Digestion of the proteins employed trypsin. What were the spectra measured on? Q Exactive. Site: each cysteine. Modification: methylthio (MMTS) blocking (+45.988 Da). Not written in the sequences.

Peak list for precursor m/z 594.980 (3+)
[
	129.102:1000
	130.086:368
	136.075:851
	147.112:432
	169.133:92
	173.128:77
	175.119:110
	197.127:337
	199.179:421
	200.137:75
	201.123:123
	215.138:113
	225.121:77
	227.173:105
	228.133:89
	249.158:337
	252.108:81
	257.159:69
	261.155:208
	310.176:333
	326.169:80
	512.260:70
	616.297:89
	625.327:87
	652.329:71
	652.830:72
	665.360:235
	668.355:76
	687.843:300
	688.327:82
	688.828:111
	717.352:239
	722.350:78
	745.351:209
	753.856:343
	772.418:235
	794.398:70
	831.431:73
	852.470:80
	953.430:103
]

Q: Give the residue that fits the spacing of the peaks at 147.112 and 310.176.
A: A residue mass of 163.063, that of tyrosine (Y), matches the observed gap of 163.064.

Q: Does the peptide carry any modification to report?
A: No, none to report.

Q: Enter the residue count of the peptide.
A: It has 15 residues.

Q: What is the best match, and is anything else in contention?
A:
#1 LINHFINHEANAVYK	0.99

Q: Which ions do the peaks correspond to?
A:
- 129.102: y1-H2O+
- 136.075: imm. Y
- 147.112: y1+
- 199.179: a2+
- 130.086: y1-NH3+
- 310.176: y2+
- 687.843: b12++
- 665.360: y6+
- 227.173: b2+
- 228.133: internal IN
- 252.108: internal NH
- 852.470: b7+
- 200.137: internal IN-CO
- 652.830: b11++ M+1
- 652.329: b11++
- 512.260: internal INHF
- 794.398: y7+